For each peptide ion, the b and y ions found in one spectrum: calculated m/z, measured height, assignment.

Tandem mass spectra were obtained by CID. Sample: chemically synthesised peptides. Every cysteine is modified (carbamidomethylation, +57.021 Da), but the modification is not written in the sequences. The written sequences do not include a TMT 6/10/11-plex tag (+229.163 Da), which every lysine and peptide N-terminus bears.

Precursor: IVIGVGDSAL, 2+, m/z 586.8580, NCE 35
- 343.25 21 (b1)
- 442.32 50 (b2)
- 462.22 50 (y5)
- 555.41 57 (b3)
- 561.29 7 (y6)
- 612.43 14 (b4)
- 618.31 43 (y7)
- 711.50 100 (b5)
- 731.39 21 (y8)
- 830.46 14 (y9)
- 883.55 14 (b7)
- 970.58 21 (b8)
- 1041.61 14 (b9)

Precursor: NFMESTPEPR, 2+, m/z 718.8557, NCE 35
- 272.17 23 (y2)
- 343.68 1 (y6 2+)
- 344.21 3 (b1)
- 473.72 1 (y8 2+)
- 491.28 4 (b2)
- 498.27 3 (y4)
- 599.31 1 (y5)
- 622.32 6 (b3)
- 686.35 100 (y6)
- 751.36 15 (b4)
- 815.39 4 (y7)
- 838.40 6 (b5)
- 939.44 12 (b6)
- 946.43 5 (y8)
- 1093.50 6 (y9)
- 1165.54 35 (b8)
- 1262.59 2 (b9)

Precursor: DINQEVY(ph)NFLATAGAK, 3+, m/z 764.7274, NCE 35
- 376.28 48 (y1)
- 430.77 2 (y7 2+)
- 447.31 23 (y2)
- 458.28 2 (b2)
- 504.33 100 (y3)
- 561.33 4 (y9 2+)
- 572.32 2 (b3)
- 575.37 12 (y4)
- 676.42 14 (y5)
- 682.84 3 (y10 2+)
- 700.38 11 (b4)
- 732.38 14 (y11 2+)
- 747.46 38 (y6)
- 796.90 2 (y12 2+)
- 829.43 3 (b5)
- 860.54 11 (y7)
- 928.49 4 (b6)
- 1171.52 2 (b7)
- 1285.57 2 (b8)
- 1432.63 2 (b9)
- 1545.72 1 (b10)

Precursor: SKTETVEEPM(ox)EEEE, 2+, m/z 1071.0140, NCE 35
- 406.15 3 (y3)
- 535.19 1 (y4)
- 617.36 11 (b7 2+)
- 674.46 3 (b2)
- 682.22 28 (y5)
- 730.41 9 (b9 2+)
- 775.51 3 (b3)
- 779.28 47 (y6)
- 803.92 12 (b10 2+)
- 868.44 23 (b11 2+)
- 904.55 14 (b4)
- 908.32 3 (y7)
- 932.97 42 (b12 2+)
- 997.49 47 (b13 2+)
- 1005.60 11 (b5)
- 1037.36 3 (y8)
- 1104.67 23 (b6)
- 1136.43 1 (y9)
- 1233.71 34 (b7)
- 1237.48 2 (y10)
- 1362.75 100 (b8)
- 1459.80 1 (b9)

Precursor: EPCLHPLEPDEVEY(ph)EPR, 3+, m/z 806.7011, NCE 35
- 272.17 12 (y2)
- 322.63 1 (y4 2+)
- 359.21 10 (b1)
- 387.15 1 (y5 2+)
- 401.21 2 (y3)
- 433.72 37 (b5 2+)
- 482.25 8 (b6 2+)
- 501.20 2 (y7 2+)
- 538.79 23 (b7 2+)
- 558.72 2 (y8 2+)
- 603.31 100 (b8 2+)
- 607.24 7 (y9 2+)
- 616.30 14 (b3)
- 644.24 12 (y4)
- 651.84 5 (b9 2+)
- 671.76 3 (y10 2+)
- 709.35 23 (b10 2+)
- 728.31 11 (y11 2+)
- 729.38 49 (b4)
- 773.29 80 (y5)
- 776.83 60 (y12 2+)
- 823.41 10 (b12 2+)
- 845.36 6 (y13 2+)
- 866.44 85 (b5)
- 872.35 11 (y6)
- 887.93 12 (b13 2+)
- 901.90 3 (y14 2+)
- 963.49 1 (b6)
- 981.92 4 (y15 2+)
- 1001.40 5 (y7)
- 1009.44 7 (b14 2+)
- 1030.45 9 (y16 2+)
- 1073.97 45 (b15 2+)
- 1076.58 5 (b7)
- 1116.42 6 (y8)
- 1122.49 5 (b16 2+)
- 1205.62 9 (b8)
- 1213.48 82 (y9)
- 1342.52 3 (y10)
- 1455.60 14 (y11)
- 1552.66 15 (y12)

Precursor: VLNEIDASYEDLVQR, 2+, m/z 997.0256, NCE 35
- 303.18 1 (y2)
- 329.24 12 (b1)
- 402.25 3 (y3)
- 442.32 13 (b2)
- 515.33 53 (y4)
- 556.37 13 (b3)
- 630.36 14 (y5)
- 685.41 35 (b4)
- 719.35 3 (y12 2+)
- 759.40 5 (y6)
- 798.49 22 (b5)
- 832.91 5 (y14 2+)
- 913.52 99 (b6)
- 922.46 12 (y7)
- 984.56 10 (b7)
- 1009.49 12 (y8)
- 1071.59 14 (b8)
- 1080.53 100 (y9)
- 1195.56 27 (y10)
- 1234.65 3 (b9)
- 1308.64 20 (y11)
- 1363.69 11 (b10)
- 1437.69 7 (y12)
- 1478.72 44 (b11)
- 1551.73 16 (y13)
- 1591.81 6 (b12)
- 1664.81 22 (y14)
- 1690.87 6 (b13)
- 1818.93 5 (b14)